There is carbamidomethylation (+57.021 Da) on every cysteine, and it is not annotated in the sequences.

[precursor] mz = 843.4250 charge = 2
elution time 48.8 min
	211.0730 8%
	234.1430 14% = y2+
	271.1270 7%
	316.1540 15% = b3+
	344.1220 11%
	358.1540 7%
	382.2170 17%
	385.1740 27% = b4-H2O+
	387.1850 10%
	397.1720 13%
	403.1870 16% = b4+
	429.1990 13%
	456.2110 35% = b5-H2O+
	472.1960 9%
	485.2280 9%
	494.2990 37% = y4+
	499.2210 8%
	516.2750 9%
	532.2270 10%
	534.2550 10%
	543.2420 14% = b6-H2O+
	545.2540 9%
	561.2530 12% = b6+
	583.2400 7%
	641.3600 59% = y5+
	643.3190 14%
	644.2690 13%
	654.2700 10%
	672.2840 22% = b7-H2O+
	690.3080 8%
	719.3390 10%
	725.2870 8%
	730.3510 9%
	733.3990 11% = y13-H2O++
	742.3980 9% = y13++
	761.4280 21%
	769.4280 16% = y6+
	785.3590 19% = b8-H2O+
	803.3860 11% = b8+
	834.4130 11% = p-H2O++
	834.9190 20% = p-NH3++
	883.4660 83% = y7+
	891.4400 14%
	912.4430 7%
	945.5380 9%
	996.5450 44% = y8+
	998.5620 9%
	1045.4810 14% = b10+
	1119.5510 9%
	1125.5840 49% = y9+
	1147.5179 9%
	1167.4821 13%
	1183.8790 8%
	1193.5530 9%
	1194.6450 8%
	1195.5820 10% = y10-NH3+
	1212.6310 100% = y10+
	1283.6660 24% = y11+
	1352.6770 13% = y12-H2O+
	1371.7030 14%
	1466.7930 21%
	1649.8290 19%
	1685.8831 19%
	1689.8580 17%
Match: SDLSASELNQFLFSK [near certain]
Mods: none; Calculated mass: 1684.8308 Da; Error: +2.7 ppm; Matched intensity: 61%; Backbone bonds with an ion: 11 of 14; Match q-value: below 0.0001; Source protein: ABC-2 type transport system ATP-binding protein (SAMN05444388_102508, A0A1M5JFL4); Measured neutral mass: 1684.835 Da

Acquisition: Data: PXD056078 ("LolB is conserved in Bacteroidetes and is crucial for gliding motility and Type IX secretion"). Sampled organism(s): Flavobacterium johnsoniae. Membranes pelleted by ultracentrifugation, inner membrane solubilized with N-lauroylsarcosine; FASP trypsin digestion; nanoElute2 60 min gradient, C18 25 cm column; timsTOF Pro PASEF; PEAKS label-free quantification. Enzymatic digestion was performed using trypsin. Acquisition instrument: timsTOF Pro.